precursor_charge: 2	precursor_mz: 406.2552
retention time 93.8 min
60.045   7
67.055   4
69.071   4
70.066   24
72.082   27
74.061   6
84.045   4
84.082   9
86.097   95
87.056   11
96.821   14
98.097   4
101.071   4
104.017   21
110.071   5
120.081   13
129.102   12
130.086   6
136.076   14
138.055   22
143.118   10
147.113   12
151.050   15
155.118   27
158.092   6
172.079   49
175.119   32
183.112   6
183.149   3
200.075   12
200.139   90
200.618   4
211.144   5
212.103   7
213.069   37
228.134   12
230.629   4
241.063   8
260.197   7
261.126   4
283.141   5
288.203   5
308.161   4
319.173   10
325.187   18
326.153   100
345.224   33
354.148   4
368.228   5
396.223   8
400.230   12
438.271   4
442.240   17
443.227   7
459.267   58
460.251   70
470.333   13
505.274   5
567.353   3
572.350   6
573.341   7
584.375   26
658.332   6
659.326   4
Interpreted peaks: P immonium 70.066 | K-17 immonium 84.082 | L/I immonium 86.097 | a1 87.056 | y1-18 129.102 | y1-17 130.086 | y1 147.113 | a2 200.139 | b2 228.134 | y2 260.197 | internal INP 325.187 | internal INPL 438.271 | y4 470.333 | y5-17 567.353 | y5 584.375
Call: [Carbamidomethyl]-GINPLIK
Confidence in the match: 25%
Next best: anything else, probability 75%
Measured neutral mass: 810.496 Da

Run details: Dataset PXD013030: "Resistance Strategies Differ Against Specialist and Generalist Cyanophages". Recorded for this sample: organism: Synechococcus; treatment: uninfected. Enzyme: trypsin. Fragment spectra were generated by HCD and measured on Q Exactive.